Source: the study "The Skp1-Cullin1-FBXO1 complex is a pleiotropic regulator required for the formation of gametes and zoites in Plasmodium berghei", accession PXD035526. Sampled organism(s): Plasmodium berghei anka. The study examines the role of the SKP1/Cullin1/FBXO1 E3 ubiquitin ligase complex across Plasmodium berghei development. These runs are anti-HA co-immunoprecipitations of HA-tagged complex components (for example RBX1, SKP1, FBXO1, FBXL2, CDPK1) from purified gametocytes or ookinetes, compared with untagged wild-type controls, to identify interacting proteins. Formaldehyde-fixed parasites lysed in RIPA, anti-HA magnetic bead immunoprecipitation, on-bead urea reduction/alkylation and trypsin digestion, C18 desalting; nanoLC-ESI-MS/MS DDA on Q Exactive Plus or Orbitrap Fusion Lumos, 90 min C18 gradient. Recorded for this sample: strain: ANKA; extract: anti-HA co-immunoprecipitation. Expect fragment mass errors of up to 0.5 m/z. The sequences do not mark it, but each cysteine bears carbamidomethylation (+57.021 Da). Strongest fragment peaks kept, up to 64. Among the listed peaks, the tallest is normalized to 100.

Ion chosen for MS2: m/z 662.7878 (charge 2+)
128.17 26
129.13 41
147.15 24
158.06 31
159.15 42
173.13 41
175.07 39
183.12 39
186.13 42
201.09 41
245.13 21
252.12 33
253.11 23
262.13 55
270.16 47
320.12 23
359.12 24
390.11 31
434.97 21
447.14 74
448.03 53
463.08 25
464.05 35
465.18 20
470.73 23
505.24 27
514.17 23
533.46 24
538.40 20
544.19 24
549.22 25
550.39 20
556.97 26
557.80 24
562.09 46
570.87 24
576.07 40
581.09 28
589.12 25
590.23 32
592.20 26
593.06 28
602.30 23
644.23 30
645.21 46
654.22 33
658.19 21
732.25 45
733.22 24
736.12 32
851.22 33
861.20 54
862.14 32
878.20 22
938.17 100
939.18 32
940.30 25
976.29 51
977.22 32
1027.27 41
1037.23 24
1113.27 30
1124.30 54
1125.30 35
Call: VTSVSDCADNEK (almost certain, 99%)
Molecular formula: C51H85N15O24S
Monoisotopic mass: 1323.5613 Da
Backbone bonds with an ion: 9 of 11
Order taken from the database: V1-T2, N10-E11
Explained peaks:
147.15 → y1
173.13 → a2
201.09 → b2
359.12 → a4
390.11 → y3
505.24 → y4
576.07 → y5
589.12 → b6
736.12 → y6
851.22 → y7
938.17 → y8
939.18 → y8+i
1037.23 → y9
1124.30 → y10
1125.30 → y10+i